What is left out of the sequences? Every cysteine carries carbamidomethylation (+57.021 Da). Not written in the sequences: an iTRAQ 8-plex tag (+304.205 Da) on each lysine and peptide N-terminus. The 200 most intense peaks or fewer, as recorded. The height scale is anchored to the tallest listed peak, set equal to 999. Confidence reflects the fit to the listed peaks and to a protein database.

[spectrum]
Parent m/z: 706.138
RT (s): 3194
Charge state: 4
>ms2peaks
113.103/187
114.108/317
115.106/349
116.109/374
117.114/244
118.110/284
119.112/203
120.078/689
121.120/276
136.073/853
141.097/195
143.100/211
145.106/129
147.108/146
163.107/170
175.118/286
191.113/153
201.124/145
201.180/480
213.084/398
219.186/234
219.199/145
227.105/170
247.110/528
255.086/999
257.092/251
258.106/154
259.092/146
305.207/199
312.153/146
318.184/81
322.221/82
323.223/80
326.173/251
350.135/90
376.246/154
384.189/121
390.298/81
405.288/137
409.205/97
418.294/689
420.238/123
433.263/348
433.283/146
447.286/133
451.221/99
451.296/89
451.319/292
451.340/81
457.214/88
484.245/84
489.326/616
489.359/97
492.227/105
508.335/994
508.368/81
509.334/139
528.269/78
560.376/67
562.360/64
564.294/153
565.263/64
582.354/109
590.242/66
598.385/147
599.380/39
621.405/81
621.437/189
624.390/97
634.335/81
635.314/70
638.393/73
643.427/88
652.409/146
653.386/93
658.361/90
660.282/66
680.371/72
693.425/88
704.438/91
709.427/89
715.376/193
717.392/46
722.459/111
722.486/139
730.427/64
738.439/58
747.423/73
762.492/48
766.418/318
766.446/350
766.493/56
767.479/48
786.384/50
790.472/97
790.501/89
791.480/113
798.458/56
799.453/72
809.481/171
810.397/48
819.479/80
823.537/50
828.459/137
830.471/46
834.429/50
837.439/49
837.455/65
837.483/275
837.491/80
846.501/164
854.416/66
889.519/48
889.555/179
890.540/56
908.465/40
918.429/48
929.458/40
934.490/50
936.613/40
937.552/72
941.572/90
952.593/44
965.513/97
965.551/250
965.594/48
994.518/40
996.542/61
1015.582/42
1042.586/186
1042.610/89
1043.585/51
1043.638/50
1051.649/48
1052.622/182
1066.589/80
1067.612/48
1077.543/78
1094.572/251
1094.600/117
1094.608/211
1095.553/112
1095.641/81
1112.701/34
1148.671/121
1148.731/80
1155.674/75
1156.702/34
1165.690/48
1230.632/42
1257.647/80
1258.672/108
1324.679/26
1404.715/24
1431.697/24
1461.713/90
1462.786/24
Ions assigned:
y2: 508.335
Y immonium: 136.073
b1: 418.294
b2: 489.326
tag reporter: 116.109
b5: 766.446
tag reporter: 115.106
tag reporter: 114.108
y1: 451.319
tag reporter: 118.110
tag reporter: 121.120
b6: 837.483
b8: 1094.572
int. PDL: 326.173
b7: 965.551
tag reporter: 117.114
tag reporter: 119.112
y3: 621.437
tag reporter: 113.103
a6: 809.481
b3: 652.409
y2 M+1: 509.334
y8: 1148.671
y4: 722.459
y9++: 624.390
b11: 1461.713
b4: 709.427
int. FGI: 318.184
a1: 390.298
a8: 1066.589
b9: 1257.647
b6-H2O: 819.479
b8-NH3: 1077.543
int. PDLTT: 528.269
y5: 823.537
y7: 1051.649
y6: 936.613
b10: 1404.715
Rank 1: LAYGGAQEYFGIVPDLTTLGK
Conf.: 99%
Modifications: only the fixed ones
Theoretical neutral mass: 2820.5523 Da
Bond coverage: 20 of 20
Protein match: glutamate-1-semialdehyde 2,1-aminomutase (Ahy_A06g026186, A0A445CJQ6)
Protein positions: 294-314
Precursor neutral mass: 2820.523 Da
Residues whose order the peaks leave open: none

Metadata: Derived from Arachis hypogaea. Experimental condition: run type: fraction series; material: shell; extract: high-pH reversed-phase peptide fraction; itraq channels: mixed treatment conditions. Enzyme used for proteolysis: trypsin. MS instrument: TripleTOF 5600.